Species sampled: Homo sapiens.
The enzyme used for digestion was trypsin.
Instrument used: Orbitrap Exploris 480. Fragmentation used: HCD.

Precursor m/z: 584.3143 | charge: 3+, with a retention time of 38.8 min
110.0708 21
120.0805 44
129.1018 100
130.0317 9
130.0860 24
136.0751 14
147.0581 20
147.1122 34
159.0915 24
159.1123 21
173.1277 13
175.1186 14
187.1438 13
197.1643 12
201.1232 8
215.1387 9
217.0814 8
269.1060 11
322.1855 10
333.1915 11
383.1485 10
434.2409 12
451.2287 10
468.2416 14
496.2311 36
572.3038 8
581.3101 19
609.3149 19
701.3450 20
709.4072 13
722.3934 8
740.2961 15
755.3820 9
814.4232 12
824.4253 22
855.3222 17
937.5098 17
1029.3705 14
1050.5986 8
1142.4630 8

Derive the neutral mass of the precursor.
It comes to 1749.921 Da, via (m/z − 1.00728) × 3.

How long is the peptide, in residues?
Length: 14 residues.

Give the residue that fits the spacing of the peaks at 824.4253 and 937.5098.
Peak-to-peak difference 113.0845; matches leucine or isoleucine (L/I), residue mass 113.0841.

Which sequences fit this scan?
  KIENSELLDKFTWK: 99%

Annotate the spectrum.
147.1122 -> y1 | 333.1915 -> y2 | 434.2409 -> y3 | 581.3101 -> y4 | 709.4072 -> y5 | 824.4253 -> y6 | 937.5098 -> y7 | 1050.5986 -> y8 | 755.3820 -> y12(2+) | 572.3038 -> b5 | 701.3450 -> b6 | 814.4232 -> b7 | 129.1018 -> y1-18 | 130.0860 -> y1-17 | 468.2416 -> b4-17 | 217.0814 -> internal SE | 120.0805 -> Imm-F | 159.0915 -> Imm-W